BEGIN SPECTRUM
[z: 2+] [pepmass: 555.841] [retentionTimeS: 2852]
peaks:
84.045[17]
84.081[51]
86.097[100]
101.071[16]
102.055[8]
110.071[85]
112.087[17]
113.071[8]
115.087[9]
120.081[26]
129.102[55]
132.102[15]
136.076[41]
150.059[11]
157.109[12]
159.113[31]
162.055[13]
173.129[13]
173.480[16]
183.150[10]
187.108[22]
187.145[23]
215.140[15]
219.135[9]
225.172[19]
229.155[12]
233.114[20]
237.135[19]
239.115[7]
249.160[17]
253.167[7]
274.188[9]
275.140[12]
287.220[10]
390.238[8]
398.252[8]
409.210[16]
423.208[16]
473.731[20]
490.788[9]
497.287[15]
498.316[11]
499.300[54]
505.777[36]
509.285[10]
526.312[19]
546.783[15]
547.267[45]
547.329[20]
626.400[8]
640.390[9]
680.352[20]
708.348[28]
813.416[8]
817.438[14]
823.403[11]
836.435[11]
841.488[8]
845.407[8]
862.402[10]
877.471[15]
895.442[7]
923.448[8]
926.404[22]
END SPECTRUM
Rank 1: RLQQPRLSL
Reliability: 0.99
Lower-ranked matches: none found
Modifications: none; Chemical formula: C48H87N17O13; Calculated monoisotopic mass: 1109.6669 Da; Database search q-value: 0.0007; From protein: SLAIN motif-containing protein 2 (SLAIN2, Q9P270); Protein positions: 384-392; Order taken from the database: R1-L2, P5-R6
Matched peaks: 86.097 [imm L/I]; 547.329 [precursor-17^2]; 526.312 [b4]; 84.045 [imm Q-17]; 112.087 [imm R-17]; 101.071 [imm Q]; 132.102 [y1]; 498.316 [a4]; 509.285 [b4-17]; 219.135 [y2]; 398.252 [b3]; 841.488 [y7]; 390.238 [b6^2]; 253.167 [b2-17]

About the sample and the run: Species sampled: Homo sapiens. Sample conditions: run type: fraction series; strain: SK-N-MC expressing HLA-A*02:01; material: cells; health: Ewing sarcoma; treatment: interferon gamma; dose: 100 IU/mL; time: 24 h; extract: HLA class I peptides (bb7.2 immunoprecipitation); fraction: 10. Enzyme: none (no digestion step). Spectra were recorded on Orbitrap Fusion using HCD fragmentation.